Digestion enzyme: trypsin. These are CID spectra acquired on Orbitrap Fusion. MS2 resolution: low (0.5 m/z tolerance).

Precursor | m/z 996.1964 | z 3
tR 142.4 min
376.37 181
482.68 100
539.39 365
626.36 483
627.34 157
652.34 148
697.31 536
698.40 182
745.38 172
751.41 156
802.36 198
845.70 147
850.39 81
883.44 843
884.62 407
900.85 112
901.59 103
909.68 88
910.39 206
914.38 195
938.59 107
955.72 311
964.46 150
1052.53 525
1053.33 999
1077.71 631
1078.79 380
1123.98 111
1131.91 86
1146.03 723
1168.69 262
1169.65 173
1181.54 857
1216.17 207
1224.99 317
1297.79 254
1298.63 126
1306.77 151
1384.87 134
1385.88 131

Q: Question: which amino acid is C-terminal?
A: That is lysine (K).

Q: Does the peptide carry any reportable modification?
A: Yes. To report: a TMT 6/10/11-plex tag on the N-terminus and a TMT 6/10/11-plex tag on K22.

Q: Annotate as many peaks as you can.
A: 376.37 is y1 | 482.68 is b6++ | 539.39 is y2 | 626.36 is y3 | 627.34 is y3 isotope | 652.34 is b3 | 697.31 is y4 | 698.40 is y4 isotope | 745.38 is b11++ | 751.41 is b4 | 802.36 is b12++ | 845.70 is b13++ | 850.39 is b5 | 883.44 is y5 | 884.62 is y5 isotope | 910.39 is b14++ | 938.59 is b15++ | 955.72 is y15++ | 964.46 is b6 | 1052.53 is b17++ | 1077.71 is b7 | 1078.79 is b7 isotope | 1146.03 is b18++ | 1168.69 is y8 | 1169.65 is y8 isotope | 1181.54 is b19++ | 1224.99 is b20++ | 1297.79 is y9 | 1298.63 is y9 isotope | 1384.87 is y10 | 1385.88 is y10 isotope

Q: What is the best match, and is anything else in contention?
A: (+229.16)-HWVVVNIPADELSEGDIWASYK(+229.16) (0.99)

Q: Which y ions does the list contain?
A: y1, y2, y3, y4, y5, y8, y9, y10 and y15.

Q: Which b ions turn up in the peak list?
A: b3, b4, b5, b6, b7, b11, b12, b13, b14, b15, b17, b18, b19 and b20.

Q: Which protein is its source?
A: OV-16 antigen (PAPYR_2988, A0ABQ8UNK3), residues 103 to 124.

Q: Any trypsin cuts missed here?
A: There are none.